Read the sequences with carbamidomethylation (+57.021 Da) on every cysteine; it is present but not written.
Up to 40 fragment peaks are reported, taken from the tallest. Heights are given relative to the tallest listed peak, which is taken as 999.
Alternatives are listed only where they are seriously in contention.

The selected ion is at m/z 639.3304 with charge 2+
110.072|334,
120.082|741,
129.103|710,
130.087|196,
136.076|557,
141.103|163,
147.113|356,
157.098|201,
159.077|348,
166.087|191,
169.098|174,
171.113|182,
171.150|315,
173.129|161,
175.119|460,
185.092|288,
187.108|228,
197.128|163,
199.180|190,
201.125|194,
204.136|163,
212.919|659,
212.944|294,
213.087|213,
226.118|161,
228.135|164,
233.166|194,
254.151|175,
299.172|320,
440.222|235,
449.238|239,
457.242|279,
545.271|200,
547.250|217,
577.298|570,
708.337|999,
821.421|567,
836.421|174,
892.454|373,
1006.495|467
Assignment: TGLNAIMGATGSGK (0.99)
Mods: none | Monoisotopic mass: 1276.6445 Da | Precursor error: +1.3 ppm | Share of listed intensity explained: 49% | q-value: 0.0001
Fragment annotation:
- 708.337: y8
- 129.103: y1-H2O
- 577.298: y7
- 821.421: y9
- 1006.495: y11
- 892.454: y10
- 147.113: y1
- 159.077: b2
- 299.172: int LNA
- 457.242: b5
- 449.238: y5
- 187.108: y2-NH3
- 130.087: y1-NH3
- 171.113: int GL
- 254.151: b3-H2O
- 228.135: int LN
- 204.136: y2

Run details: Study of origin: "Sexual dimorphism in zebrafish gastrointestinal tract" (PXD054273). Species: Danio rerio. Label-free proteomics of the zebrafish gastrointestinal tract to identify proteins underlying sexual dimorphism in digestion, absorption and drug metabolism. The sample: material: gastrointestinal tract. Cleaved with trypsin. Spectra were recorded on Q Exactive HF using HCD fragmentation.